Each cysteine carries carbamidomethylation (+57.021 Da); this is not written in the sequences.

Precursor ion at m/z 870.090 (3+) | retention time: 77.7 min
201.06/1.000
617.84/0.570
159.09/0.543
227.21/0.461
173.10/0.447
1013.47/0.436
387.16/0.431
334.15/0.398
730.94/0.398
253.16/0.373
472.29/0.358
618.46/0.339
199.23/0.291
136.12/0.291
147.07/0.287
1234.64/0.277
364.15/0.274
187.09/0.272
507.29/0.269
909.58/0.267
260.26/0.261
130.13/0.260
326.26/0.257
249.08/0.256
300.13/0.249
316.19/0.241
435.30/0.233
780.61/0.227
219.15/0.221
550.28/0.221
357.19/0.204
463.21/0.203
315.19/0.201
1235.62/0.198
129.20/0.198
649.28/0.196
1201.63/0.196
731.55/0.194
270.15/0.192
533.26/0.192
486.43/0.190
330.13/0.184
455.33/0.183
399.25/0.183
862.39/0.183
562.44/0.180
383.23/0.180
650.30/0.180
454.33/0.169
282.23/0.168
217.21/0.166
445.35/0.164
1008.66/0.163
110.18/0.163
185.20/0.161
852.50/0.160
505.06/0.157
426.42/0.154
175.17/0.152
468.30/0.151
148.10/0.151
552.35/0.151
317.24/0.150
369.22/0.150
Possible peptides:
  AEEGIWM[Oxidation]TDVPEPEVGHNDLLIK: near certain
Formula: C115H178N28O39S | Theoretical neutral mass: 2607.2527 Da | Share of listed intensity explained: 40% | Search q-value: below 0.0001
Ion assignments: immonium H at 110.18, y1+ at 147.07, immonium W at 159.09, a2+ at 173.10, y3++ at 187.09, b2+ at 201.06, y2+ at 260.26, b3+ at 330.13, b4-H2O+ at 369.22, b4+ at 387.16, y8++ or y12+++ at 455.33, y4-H2O+ at 468.30, y4+ at 486.43, y11++ at 617.84, y13++ at 730.94, y14++ at 780.61, y7+ at 852.50, y8+ at 909.58, y9+ at 1008.66, y11+ at 1234.64, y11+ 13C at 1235.62

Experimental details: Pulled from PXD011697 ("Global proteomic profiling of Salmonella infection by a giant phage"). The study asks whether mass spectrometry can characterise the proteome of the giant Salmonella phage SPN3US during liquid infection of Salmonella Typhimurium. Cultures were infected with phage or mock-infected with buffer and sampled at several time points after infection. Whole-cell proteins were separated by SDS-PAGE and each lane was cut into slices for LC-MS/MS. Sample conditions: organism: Salmonella enterica serovar Typhimurium; material: cells; medium: M9CA medium with glucose. Digestion protease: trypsin. Acquired on Orbitrap Fusion Lumos. Fragments were measured at unit resolution, so match them within 0.5 m/z.